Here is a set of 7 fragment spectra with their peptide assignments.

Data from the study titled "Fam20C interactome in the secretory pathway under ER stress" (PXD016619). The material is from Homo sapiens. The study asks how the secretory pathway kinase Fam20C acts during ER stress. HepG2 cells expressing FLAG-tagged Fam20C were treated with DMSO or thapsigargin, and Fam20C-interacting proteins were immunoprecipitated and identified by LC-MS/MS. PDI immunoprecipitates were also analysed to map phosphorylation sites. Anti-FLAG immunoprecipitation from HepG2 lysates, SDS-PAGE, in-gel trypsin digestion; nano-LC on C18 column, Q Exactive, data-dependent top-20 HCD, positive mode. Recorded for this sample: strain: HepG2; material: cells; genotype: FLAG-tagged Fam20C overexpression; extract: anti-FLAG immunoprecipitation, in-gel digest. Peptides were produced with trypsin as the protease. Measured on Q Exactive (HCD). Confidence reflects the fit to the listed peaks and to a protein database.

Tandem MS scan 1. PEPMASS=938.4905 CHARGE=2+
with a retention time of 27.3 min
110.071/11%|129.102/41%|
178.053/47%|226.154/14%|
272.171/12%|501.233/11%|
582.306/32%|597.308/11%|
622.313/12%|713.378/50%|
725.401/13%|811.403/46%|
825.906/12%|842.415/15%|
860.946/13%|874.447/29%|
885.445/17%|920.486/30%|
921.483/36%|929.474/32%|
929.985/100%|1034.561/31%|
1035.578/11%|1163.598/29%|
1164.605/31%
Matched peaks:
* 272.171 = y2
* 1034.561 = y8
* 1163.598 = y9
* 582.306 = y9++
* 825.906 = y14++
* 874.447 = y15++
* 226.154 = b2
* 713.378 = b7
* 842.415 = b8
* 920.486 = y7-NH3
* 929.474 = prec-H2O++
* 929.985 = prec-NH3++
* 110.071 = Imm-H
* 1164.605 = y9 13C
Hits:
  KPTSALDEPVSHWRPR (prob. 90%)
Elemental formula: C83H130N26O24
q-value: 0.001
Protein: Lipid scramblase CLPTM1L (CLPTM1L, Q96KA5)
Taxon: Homo sapiens
Order not fixed by the main ion series: T3-D7, P9-R14, P15-R16

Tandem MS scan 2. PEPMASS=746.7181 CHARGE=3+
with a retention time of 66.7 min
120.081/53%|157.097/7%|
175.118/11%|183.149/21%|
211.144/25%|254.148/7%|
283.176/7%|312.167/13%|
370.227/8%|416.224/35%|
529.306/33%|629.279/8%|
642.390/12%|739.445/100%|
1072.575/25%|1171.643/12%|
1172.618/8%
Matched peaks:
* 175.118 = y1
* 416.224 = y4
* 529.306 = y5
* 642.390 = y6
* 739.445 = y7
* 370.227 = y7++
* 1072.575 = y10
* 1171.643 = y11
* 629.279 = b6
* 312.167 = y3-NH3
* 157.097 = int. GV
* 183.149 = int. PI-CO
* 211.144 = int. PI
* 254.148 = int. PGV
* 120.081 = Imm-F
Hits:
  GDVEEVQGPGVVGEFPIISPGR (prob. 90%)
Elemental formula: C99H156N26O33
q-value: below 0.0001
Protein: F-box only protein 3 (FBXO3, Q9UK99)
Taxon: Homo sapiens
Order not fixed by the main ion series: G1-V6, Q7-V11, G13-F15, S19-G21

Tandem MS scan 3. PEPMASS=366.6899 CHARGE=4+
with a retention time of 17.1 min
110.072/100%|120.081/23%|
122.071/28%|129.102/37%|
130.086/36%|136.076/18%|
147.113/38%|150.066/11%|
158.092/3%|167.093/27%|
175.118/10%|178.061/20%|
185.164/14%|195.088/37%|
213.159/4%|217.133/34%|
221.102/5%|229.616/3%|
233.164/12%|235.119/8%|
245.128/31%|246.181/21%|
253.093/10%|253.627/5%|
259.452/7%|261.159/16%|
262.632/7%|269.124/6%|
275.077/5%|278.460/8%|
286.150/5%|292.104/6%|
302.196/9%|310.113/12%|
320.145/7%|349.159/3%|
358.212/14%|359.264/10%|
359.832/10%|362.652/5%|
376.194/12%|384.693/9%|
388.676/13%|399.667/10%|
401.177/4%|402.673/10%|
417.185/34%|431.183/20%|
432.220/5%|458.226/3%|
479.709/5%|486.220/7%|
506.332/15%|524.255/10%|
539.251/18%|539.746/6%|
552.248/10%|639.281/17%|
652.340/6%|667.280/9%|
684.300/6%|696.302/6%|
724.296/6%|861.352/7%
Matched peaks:
* 147.113 = y1
* 246.181 = y2
* 359.264 = y3
* 506.332 = y4
* 302.196 = y5++
* 195.088 = b2
* 310.113 = b3
* 724.296 = b6
* 362.652 = b6++
* 861.352 = b7
* 431.183 = b7++
* 479.709 = b8++
* 320.145 = b8+++
* 129.102 = y1-H2O
* 130.086 = y1-NH3
* 292.104 = b3-H2O
* 167.093 = a2
* 696.302 = a6
* 185.164 = int. LV-CO
* 213.159 = int. LV
* 217.133 = int. PF-CO
* 233.164 = int. FL-CO
* 235.119 = int. HP
* 245.128 = int. PF
* 253.093 = int. HD
* 261.159 = int. FL
* 286.150 = int. ER
* 358.212 = int. PFL
* 401.177 = int. DER
* 552.248 = int. EREH
* 110.072 = Imm-H
* 120.081 = Imm-F
Hits:
  GHDEREHPFLVK (prob. 99%)
Elemental formula: C65H98N20O19
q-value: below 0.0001
Protein: DNA-dependent protein kinase catalytic subunit (PRKDC, P78527)
Taxon: Homo sapiens
Order not fixed by the main ion series: G1-H2, E4-E6

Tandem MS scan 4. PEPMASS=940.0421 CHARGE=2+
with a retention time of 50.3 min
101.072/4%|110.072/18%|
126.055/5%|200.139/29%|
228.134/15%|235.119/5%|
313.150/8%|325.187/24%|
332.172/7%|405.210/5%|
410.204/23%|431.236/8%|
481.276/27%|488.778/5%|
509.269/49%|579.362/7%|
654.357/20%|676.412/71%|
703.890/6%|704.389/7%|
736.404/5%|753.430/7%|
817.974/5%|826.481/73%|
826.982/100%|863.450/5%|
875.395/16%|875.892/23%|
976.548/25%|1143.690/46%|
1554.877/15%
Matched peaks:
* 579.362 = y5
* 676.412 = y6
* 1143.690 = y11
* 1554.877 = y16
* 826.481 = y17++
* 228.134 = b2
* 325.187 = b3
* 509.269 = b5
* 736.404 = b8
* 817.974 = y17-NH3++
* 405.210 = b4-NH3
* 200.139 = a2
* 481.276 = a5
* 235.119 = int. PH
* 313.150 = int. PSGA
* 332.172 = int. PPH
* 410.204 = int. PPSGA
* 431.236 = int. PPHV
* 110.072 = Imm-H
* 826.982 = y17++ 13C
Hits:
  NLPPSGAVPVTGIPPHVVK (prob. 90%)
Elemental formula: C87H143N23O23
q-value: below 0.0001
Protein: Ras GTPase-activating protein-binding protein 1 (G3BP1, Q13283)
Taxon: Homo sapiens
Order not fixed by the main ion series: N1-L2, P4-S5, G6-V8, P9-I13, P15-K19

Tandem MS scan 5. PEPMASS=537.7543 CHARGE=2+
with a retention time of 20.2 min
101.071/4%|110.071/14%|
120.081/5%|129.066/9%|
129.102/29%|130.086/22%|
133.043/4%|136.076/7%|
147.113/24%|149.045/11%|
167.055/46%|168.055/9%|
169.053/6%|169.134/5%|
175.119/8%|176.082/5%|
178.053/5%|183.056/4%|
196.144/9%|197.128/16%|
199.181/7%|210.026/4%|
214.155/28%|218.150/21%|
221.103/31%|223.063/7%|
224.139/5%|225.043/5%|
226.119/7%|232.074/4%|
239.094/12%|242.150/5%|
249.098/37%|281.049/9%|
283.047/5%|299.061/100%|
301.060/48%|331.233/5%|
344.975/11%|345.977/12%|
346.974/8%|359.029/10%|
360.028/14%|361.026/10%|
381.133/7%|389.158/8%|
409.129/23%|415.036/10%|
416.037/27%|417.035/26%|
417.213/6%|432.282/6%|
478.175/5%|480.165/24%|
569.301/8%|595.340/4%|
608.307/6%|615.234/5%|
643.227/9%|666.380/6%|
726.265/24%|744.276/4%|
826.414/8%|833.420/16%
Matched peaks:
* 147.113 = y1
* 218.150 = y2
* 331.233 = y3
* 432.282 = y4
* 595.340 = y5
* 666.380 = y6
* 826.414 = y7
* 249.098 = b2
* 409.129 = b3
* 480.165 = b4
* 643.227 = b5
* 744.276 = b6
* 129.102 = y1-H2O
* 130.086 = y1-NH3
* 232.074 = b2-NH3
* 726.265 = b6-H2O
* 221.103 = a2
* 381.133 = a3
* 615.234 = a5
* 101.071 = Imm-Q
* 110.071 = Imm-H
* 133.043 = Imm-C(cam)
* 136.076 = Imm-Y
Hits:
  (pyro)-QHC(cam)AYTIAK (prob. 99%)
Elemental formula: C47H71N13O14S
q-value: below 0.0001
Protein: Hydroxysteroid dehydrogenase-like protein 2 (HSDL2, Q6YN16)
Taxon: Homo sapiens
Order not fixed by the main ion series: Q1-H2

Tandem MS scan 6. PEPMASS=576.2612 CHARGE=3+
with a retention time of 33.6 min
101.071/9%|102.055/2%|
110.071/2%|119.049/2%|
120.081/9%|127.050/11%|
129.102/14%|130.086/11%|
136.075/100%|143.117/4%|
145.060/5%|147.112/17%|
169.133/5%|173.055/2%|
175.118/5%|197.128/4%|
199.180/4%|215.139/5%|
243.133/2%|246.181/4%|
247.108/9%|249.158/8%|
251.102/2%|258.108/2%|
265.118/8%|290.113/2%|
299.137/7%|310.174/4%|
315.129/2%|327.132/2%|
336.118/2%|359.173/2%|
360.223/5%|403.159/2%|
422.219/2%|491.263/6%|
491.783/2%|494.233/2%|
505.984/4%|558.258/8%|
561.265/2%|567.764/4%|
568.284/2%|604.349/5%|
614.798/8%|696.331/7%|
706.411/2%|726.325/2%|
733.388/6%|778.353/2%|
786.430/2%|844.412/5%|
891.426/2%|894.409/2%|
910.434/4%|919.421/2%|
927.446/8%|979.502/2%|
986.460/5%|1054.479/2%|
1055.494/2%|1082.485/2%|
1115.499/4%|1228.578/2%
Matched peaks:
* 147.112 = y1
* 310.174 = y2
* 986.460 = y8
* 1115.499 = y9
* 558.258 = y9++
* 1228.578 = y10
* 614.798 = y10++
* 696.331 = y11++
* 173.055 = b2
* 336.118 = b3
* 129.102 = y1-H2O
* 130.086 = y1-NH3
* 145.060 = a2
* 215.139 = int. LE-CO
* 243.133 = int. LE
* 299.137 = int. YY-CO
* 327.132 = int. YY
* 102.055 = Imm-E
* 136.075 = Imm-Y
Hits:
  GDYYLEGYRDNAYK (prob. 99%)
Elemental formula: C78H107N19O26
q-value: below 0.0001
Protein: Protein-L-isoaspartate O-methyltransferase domain-containing protein 1 (PCMTD1, Q96MG8)
Taxon: Homo sapiens
Order not fixed by the main ion series: G1-D2, G7-A12

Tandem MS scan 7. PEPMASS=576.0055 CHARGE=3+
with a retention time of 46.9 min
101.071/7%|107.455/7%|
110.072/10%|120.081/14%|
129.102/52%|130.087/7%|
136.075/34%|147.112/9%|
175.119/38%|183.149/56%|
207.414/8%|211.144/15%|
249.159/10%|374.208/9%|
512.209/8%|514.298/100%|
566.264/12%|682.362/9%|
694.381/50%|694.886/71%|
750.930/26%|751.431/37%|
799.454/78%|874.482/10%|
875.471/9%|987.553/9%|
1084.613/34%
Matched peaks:
* 175.119 = y1
* 514.298 = y4
* 694.381 = y11++
* 750.930 = y12++
* 799.454 = y13++
* 183.149 = int. PI-CO
* 211.144 = int. PI
* 374.208 = int. PIY
* 136.075 = Imm-Y
* 694.886 = y11++ 13C
* 751.431 = y12++ 13C
Hits:
  KPIYINVIRDPIER (prob. 90%)
Elemental formula: C79H132N22O21
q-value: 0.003
Protein: Heparan sulfate 2-O-sulfotransferase 1 (HS2ST1, Q7LGA3)
Taxon: Homo sapiens
Order not fixed by the main ion series: Y4-D10, P11-E13